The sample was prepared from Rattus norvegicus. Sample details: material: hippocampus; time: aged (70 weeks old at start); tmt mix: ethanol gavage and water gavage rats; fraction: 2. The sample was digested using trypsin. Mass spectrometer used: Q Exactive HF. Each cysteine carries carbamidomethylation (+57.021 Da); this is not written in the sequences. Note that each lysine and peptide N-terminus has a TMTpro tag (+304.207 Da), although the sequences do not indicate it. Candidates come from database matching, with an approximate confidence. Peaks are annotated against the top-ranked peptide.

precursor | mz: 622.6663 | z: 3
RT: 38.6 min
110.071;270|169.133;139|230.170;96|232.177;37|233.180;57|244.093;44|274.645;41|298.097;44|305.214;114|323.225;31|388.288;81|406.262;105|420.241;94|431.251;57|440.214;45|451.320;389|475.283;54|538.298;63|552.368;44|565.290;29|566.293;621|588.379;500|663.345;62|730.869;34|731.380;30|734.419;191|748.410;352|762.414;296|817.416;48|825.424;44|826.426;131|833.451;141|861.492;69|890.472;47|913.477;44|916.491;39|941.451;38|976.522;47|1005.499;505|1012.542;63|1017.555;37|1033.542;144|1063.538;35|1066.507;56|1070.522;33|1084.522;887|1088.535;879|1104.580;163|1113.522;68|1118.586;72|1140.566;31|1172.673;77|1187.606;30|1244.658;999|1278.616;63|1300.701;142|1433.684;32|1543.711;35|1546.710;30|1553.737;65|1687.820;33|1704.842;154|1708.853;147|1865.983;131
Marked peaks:
110.07	immonium H
244.09	internal AGD
298.10	internal CH
305.21	intact tag
406.26	b1
431.25	y4 2+
440.21	internal PVAGD
451.32	y1
538.30	a2
566.29	b2
588.38	y2
663.35	b3
730.87	y10 2+
731.38	y3-NH3
734.42	a4
748.41	y3
762.41	b4
833.45	b5
861.49	y4
890.47	b6
976.52	y5
1005.50	b7
1033.54	y6
1104.58	y7
1118.59	b8
1278.62	b9
1300.70	y9
1865.98	precursor
Proposed peptide: TCPVAGDICHK - confident
Modified residues: only the fixed ones
Elemental formula: C67[13C]14H134N18[15N]4O23S2
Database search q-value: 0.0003
Species: Rattus norvegicus
Precursor neutral mass: 1864.977 Da